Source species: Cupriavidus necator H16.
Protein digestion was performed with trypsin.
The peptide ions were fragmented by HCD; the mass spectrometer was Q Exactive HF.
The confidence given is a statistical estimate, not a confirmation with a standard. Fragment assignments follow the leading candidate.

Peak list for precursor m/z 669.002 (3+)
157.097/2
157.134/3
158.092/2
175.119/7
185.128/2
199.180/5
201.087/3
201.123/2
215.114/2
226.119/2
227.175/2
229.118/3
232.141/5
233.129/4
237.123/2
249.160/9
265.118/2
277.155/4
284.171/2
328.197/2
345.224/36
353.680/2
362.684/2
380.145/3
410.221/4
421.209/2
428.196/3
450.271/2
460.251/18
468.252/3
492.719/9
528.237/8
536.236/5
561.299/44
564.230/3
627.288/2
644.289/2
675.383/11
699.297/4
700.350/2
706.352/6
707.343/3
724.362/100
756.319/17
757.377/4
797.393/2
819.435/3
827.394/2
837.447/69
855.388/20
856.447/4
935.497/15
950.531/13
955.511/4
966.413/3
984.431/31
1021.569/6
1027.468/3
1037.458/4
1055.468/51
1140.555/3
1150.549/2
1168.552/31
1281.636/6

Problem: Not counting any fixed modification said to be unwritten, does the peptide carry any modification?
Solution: Modifications to report: none.

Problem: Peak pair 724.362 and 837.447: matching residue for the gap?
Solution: The gap equals 113.085 and corresponds to leucine or isoleucine (L/I), which has a residue mass of 113.084.

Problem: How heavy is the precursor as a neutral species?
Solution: A neutral mass of 2003.984 Da follows from (m/z − 1.00728) × 3.

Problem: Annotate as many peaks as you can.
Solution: 157.097 internal GV, 157.134 internal AI-CO, 158.092 y1-NH3+, 175.119 y1+, 185.128 internal AI, 199.180 internal II-CO, 201.087 internal EA, 201.123 internal VE-CO, 215.114 y2-NH3+, 227.175 internal II, 229.118 internal VE, 232.141 y2+, 237.123 internal YT-CO, 249.160 internal IY-CO, 265.118 internal YT, 277.155 internal IY, 328.197 y3-NH3+, 345.224 y3+, 353.680 y6-H2O++, 362.684 y6++, 380.145 internal YTD, 410.221 y7-H2O++, 421.209 b3+, 428.196 b7++, 460.251 y4+, 492.719 b8++, 528.237 b9++, 536.236 b4+, 561.299 y5+, 699.297 b5+, 706.352 y6-H2O+, 724.362 y6+, 756.319 b6+, 819.435 y7-H2O+, 827.394 a7+, 837.447 y7+, 855.388 b7+, 950.531 y8+, 966.413 b8-H2O+, 984.431 b8+, 1021.569 y9+, 1027.468 a9+, 1037.458 b9-H2O+, 1055.468 b9+, 1140.555 a10+, 1150.549 b10-H2O+, 1168.552 b10+, 1281.636 b11+

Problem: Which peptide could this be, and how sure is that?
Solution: KYEDYGVEAIIYTDIGR
Probability: 0.99
Runners-up: none

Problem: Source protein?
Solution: 1-(5-phosphoribosyl)-5-[(5-phosphoribosylamino)methylideneamino] imidazole-4-carboxamide isomerase (hisA, Q0K692), residues 156 to 172.

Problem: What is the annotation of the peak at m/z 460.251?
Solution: At m/z 460.251 the ion is y4+, which denotes the last 4 residues (DIGR), charge 1+.